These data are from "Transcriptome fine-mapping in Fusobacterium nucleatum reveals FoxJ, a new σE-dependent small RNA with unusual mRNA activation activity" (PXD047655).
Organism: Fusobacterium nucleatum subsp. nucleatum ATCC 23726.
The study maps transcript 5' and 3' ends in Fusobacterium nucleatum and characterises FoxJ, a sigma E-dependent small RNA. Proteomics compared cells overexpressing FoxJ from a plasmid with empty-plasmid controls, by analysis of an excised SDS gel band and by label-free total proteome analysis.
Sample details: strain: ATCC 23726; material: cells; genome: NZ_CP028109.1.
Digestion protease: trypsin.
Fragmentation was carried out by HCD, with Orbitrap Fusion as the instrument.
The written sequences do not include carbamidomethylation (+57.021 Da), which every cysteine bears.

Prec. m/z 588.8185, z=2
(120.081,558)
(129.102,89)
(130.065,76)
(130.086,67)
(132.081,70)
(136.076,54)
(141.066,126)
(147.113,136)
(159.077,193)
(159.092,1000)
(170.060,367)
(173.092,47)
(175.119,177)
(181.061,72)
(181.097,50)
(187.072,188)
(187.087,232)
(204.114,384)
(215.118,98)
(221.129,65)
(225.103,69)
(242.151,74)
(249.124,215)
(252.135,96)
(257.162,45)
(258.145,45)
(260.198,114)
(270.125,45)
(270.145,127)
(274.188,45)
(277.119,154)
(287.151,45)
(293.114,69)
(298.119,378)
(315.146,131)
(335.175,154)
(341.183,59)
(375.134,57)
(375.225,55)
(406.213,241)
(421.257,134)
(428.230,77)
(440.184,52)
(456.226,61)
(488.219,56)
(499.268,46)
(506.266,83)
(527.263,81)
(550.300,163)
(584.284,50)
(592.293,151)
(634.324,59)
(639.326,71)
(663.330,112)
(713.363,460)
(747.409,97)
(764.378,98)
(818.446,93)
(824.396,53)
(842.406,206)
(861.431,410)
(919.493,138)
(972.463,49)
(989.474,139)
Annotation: {"y1 +K": 147.113, "y2 +I": 260.198, "y3 +D": 375.225, "y4 +M": 506.266, "y5 +Q": 634.324, "y6 +L": 747.409, "y7 +A": 818.446, "y8 +T": 919.493, "b3 +SGI": 258.145, "y1-H2O": 129.102, "y1-NH3": 130.086, "b4-H2O": 341.183}
Likeliest peptide: SGITALQMDIK (90%)
PTMs: none
Calculated monoisotopic mass: 1175.6220 Da
Intensity explained: 11%
Bond coverage: 8 of 10
Stretches of unproven order: S1-I3
Likely interfering peptide: GEFEYEFVR/2 at m/z 588.27, with y1 175.119, b2 187.072, y2 274.188, y3 421.257, y4 550.300, y5 713.363, y6 842.406, y7 989.474